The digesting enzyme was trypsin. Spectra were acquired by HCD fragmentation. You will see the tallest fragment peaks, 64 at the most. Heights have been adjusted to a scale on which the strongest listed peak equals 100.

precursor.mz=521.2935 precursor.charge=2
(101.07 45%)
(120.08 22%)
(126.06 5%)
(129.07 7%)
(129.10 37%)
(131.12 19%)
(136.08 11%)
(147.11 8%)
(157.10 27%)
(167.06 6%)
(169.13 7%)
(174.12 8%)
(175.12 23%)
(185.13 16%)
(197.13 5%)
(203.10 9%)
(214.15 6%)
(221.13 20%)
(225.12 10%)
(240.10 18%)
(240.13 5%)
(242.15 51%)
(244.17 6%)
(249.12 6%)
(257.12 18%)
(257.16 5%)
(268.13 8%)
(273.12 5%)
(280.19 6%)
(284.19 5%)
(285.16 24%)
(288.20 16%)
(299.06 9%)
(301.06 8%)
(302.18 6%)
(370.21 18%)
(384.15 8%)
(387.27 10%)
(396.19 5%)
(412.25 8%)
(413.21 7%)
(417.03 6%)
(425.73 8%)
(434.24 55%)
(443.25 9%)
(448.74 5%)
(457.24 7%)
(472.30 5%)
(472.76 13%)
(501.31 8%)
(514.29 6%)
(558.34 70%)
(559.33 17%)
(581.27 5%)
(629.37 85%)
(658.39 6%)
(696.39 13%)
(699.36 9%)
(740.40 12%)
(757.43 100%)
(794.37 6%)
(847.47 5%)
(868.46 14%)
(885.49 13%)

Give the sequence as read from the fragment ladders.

Taking the precursor at m/z 521.2935 with its charge of 2+, we get a neutral mass of 1040.572 Da.

Beginning at water plus a proton (19.018), read the y ions from the C-terminus:
y1 175.12: +156.10 = R
y2 288.20: +113.08 = L/I
y3 387.27: +99.07 = V
y4 501.31: +114.04 = N
y5 558.34: +57.03 = G
y6 629.37: +71.03 = A
y7 757.43: +128.06 = Q
y8 885.49: +128.06 = Q
Taking the last y ion from MH+ leaves 156.09 = possibly R, or G + V

b series read N-terminus first; origin at a proton (1.007):
b? 157.10: +156.09 = possibly R, or G + V
b? 285.16: +128.06 = Q
b? 413.21: +128.05 = Q

These singly charged ions give only part of the sequence: <156.09>QQAGNVLR. L = Leu or Ile.

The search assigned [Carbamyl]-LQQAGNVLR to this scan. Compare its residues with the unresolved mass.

156.09: [Carbamyl]-L, 156.090 by calculation
Total: 1040.573 Da calculated, 1040.572 Da from the precursor.

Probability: 99%
Annotation: 101.07 immonium Q, 129.07 int. AG, 129.10 a1, 157.10 b1, 175.12 y1, 257.12 int. QQ, 257.16 a2, 268.13 b2-17, 285.16 b2, 288.20 y2, 387.27 y3, 396.19 b3-17, 413.21 b3, 443.25 y8(2+), 501.31 y4, 558.34 y5, 629.37 y6, 740.40 y7-17, 757.43 y7, 868.46 y8-17, 885.49 y8